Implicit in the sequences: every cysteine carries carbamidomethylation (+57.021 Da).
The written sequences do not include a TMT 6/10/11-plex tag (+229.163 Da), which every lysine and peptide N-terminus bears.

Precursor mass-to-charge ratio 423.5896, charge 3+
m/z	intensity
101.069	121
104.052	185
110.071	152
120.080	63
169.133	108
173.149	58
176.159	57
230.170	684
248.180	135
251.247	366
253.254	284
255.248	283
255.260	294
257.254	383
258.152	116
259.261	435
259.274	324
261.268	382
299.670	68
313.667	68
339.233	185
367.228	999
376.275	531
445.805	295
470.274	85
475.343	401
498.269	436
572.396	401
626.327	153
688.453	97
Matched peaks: 376.275 -> y1 +K, 475.343 -> y2 +V, 572.396 -> y3 +P, 367.228 -> b1 +H, 498.269 -> b2 +M, 626.327 -> b3 +Q, 313.667 -> b3^2+, 339.233 -> a1, 470.274 -> a2, 101.069 -> imm(Q), 104.052 -> imm(M), 110.071 -> imm(H), 230.170 -> whole tag
Hits:
  HMQAPVK (confidence 99%)
Mods: only the fixed ones; Chemical formula: C51[13C]8H99N13[15N]2O13S; Theoretical neutral mass: 1267.7477 Da; Intensity explained: 54%; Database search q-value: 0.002; Protein match: Uncharacterized protein (MGAL_10B016697, A0A8B6FPE6); Residues: 68-74; Observed mass: 1267.747 Da; Order not fixed by the main ion series: none

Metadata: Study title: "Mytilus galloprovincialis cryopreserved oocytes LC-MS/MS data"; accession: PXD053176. Sample source (organism): Mytilus galloprovincialis. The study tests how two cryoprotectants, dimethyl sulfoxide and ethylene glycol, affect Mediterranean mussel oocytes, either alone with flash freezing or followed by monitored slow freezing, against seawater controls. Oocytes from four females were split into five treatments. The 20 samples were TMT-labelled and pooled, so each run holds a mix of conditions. Protein extraction, acetone precipitation, TCEP reduction, iodoacetamide alkylation, trypsin digestion, TMT10plex labelling, multiplexing and pre-fractionation into 8 fractions; LC-ESI-MS/MS on an LTQ Orbitrap Elite. Recorded for this sample: material: oocytes; multiplexed conditions: seawater control, DMSO 1.5 M, ethylene glycol 1.5 M, each cryoprotectant with flash freezing or monitored slow freezing; fraction: 5. Digested with trypsin. MS used: LTQ Orbitrap Elite.